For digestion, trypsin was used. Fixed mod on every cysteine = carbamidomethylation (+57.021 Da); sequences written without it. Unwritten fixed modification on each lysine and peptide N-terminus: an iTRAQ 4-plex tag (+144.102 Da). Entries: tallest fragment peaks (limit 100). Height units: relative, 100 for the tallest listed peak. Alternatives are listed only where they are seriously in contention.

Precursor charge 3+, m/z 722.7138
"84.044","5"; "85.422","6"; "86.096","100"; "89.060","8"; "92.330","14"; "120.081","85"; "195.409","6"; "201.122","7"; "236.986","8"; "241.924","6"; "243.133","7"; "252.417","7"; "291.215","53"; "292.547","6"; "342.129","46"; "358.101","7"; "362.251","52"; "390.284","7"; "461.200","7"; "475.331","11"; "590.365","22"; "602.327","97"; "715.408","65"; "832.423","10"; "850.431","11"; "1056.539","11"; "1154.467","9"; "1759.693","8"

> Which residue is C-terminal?
K (lysine).

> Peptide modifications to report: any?
No, none.

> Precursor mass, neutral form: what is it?
2165.120 Da, calculated as (m/z − 1.00728) × 3.

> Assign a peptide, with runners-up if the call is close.
TLQDIPEDFLEMDLAK
Certainty: firm, 99%

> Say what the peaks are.
291.215 = y1 | 362.251 = y2 | 475.331 = y3 | 590.365 = y4 | 850.431 = y6 | 602.327 = b4 | 715.408 = b5 | 1056.539 = b8 | 832.423 = y6-18 | 243.133 = int. LE | 342.129 = int. PED | 84.044 = Imm-E-18 | 86.096 = Imm-L/I | 120.081 = Imm-F